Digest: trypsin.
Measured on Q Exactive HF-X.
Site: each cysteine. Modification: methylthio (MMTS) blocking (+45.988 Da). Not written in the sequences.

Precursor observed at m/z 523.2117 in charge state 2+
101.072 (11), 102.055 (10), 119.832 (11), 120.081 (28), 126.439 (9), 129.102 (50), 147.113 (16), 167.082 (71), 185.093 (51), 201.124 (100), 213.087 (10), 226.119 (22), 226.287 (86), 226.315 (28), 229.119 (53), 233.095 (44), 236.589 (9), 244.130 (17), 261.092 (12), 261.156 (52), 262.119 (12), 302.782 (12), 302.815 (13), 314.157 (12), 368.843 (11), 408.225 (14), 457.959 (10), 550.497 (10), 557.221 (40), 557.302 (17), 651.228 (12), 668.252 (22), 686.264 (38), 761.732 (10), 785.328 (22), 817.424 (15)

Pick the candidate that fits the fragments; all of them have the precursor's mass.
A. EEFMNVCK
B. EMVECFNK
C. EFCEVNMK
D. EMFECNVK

Result: B, EMVECFNK.

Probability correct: 0.99
Labelled peaks: y2 = 261.156, y1-H2O = 129.102, a2 = 233.095, y4 = 557.221, y5 = 686.264, imm(F) = 120.081, y5-H2O = 668.252, y6 = 785.328, y2-NH3 = 244.130, y1 = 147.113, y3 = 408.225, b2 = 261.092, a1 = 102.055